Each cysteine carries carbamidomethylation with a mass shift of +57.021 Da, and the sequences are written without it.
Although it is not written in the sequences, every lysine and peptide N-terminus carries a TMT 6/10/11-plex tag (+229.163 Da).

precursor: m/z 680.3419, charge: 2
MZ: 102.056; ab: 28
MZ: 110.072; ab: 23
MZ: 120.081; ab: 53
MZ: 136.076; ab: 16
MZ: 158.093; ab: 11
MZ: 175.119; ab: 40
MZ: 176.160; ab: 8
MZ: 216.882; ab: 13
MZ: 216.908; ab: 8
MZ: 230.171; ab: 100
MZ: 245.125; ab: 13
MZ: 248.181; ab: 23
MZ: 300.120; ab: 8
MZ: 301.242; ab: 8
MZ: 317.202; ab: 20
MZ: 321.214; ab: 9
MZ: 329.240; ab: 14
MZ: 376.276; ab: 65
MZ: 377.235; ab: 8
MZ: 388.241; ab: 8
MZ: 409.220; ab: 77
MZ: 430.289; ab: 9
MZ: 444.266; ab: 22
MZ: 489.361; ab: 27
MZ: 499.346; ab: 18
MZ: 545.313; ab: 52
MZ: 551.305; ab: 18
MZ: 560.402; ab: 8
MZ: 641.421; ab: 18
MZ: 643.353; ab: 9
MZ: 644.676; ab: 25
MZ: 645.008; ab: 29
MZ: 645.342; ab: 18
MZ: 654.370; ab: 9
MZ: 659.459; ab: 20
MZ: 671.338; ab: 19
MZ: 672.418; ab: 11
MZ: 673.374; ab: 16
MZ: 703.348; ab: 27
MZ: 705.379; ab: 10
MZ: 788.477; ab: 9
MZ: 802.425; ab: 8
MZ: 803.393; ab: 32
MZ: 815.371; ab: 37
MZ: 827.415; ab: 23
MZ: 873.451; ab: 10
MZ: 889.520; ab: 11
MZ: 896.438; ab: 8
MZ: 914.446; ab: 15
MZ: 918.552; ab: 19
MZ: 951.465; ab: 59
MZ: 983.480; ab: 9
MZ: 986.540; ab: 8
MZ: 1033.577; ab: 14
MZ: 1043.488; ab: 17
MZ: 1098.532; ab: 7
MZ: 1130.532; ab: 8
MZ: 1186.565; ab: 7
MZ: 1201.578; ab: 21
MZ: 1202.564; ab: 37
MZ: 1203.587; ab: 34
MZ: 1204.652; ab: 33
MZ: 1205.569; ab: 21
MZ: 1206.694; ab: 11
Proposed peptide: SLDQYDFSR - very high, 99%
Formula: C57[13C]4H91N14[15N]O20; Calculated monoisotopic mass: 1358.6669 Da; Mass error: +1.7 ppm; Intensity explained: 40%; Cleavages seen: 7 of 8; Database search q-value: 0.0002; Source protein: Calmodulin regulated spectrin-associated protein family, member 3 (Camsap3, A0A8I6AHT4); Order not fixed by the main ion series: Y5-D6
Identified fragments: y1 = 175.119, y3 = 409.220, y6 = 815.371, y8 = 1043.488, b1 = 317.202, b2 = 430.289, b3 = 545.313, b4 = 673.374, b6 = 951.465, b7 = 1098.532, y1-17 = 158.093, y2-17 = 245.125, precursor-18^2 = 671.338, Imm-F = 120.081, Imm-Y = 136.076, intact tag = 230.171

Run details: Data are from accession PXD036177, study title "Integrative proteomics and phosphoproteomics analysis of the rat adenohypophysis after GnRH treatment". The origin of the sample is Rattus norvegicus. Recorded for this sample: material: adenohypophysis; multiplexed conditions: negative control and GnRH (gonadorelin) treated. Protein digestion was performed with trypsin. Mass spectrometer: Q Exactive HF. Fragmentation method: HCD.